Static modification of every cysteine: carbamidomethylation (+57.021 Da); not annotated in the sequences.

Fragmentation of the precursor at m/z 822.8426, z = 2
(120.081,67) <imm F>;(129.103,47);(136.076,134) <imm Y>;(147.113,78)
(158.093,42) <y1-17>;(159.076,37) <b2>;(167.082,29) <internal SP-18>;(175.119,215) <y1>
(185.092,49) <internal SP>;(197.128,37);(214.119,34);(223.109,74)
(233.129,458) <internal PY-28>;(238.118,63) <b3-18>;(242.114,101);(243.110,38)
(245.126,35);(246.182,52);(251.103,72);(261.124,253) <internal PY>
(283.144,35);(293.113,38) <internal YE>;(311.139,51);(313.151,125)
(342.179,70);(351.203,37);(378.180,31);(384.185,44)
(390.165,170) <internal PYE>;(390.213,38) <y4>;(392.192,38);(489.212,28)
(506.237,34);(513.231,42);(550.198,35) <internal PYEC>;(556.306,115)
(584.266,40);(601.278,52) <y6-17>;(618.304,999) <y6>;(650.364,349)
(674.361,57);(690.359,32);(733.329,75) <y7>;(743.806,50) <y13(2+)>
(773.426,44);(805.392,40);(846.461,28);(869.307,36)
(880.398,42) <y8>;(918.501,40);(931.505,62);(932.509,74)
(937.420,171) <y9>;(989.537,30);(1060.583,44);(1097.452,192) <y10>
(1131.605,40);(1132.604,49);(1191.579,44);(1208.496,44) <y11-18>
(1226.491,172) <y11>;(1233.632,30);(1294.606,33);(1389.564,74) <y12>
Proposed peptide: ASPYECGFDPMGSAR (secure)
Molecular formula: C69H101N19O24S2 | Theoretical neutral mass: 1643.6708 Da | Error: -0.1 ppm | Explained intensity: 60% | Bond coverage: 10 of 14 | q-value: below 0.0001 | Stretches of unproven order: A1-S2, P10-M11, G12-A14

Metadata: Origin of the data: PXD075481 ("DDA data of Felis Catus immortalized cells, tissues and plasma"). Organism(s): Felis catus. Sample details: material: brain tissue; health: healthy. Digestion of the proteins employed trypsin. Tandem mass spectra were obtained on Q Exactive HF by means of HCD fragmentation.